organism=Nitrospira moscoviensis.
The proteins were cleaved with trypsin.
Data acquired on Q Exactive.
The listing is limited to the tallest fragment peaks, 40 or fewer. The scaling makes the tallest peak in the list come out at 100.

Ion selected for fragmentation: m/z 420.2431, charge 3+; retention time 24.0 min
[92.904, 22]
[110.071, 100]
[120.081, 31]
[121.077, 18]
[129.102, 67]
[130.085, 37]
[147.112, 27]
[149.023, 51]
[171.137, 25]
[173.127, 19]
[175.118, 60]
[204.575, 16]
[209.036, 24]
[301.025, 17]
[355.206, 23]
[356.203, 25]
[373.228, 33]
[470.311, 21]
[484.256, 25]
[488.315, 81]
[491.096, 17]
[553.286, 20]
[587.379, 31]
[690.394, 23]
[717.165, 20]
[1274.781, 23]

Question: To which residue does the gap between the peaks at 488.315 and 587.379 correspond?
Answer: A residue mass of 99.068, that of valine (V), matches the observed gap of 99.064.

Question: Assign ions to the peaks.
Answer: y1 +R (175.12), y4 +SLL (488.32), y5 +V (587.38), b3 +RQA (356.20), b4 +Q (484.26), y4-H2O (470.31), b5-H2O (553.29)

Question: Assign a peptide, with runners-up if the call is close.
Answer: RQAQSTVSLLR [99%]

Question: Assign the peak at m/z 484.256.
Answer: Ion: b4. m/z: 484.256. Corresponds to the first 4 residues (RQAQ), charge 1+.

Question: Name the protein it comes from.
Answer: ATP-dependent dethiobiotin synthetase BioD (bioD, A0A0K2GD19), residues 184 to 194.

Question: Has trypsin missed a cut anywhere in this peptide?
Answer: 1 (after R1).

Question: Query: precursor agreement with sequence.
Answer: The calculated m/z is 420.2457, so the error is -6.2 ppm.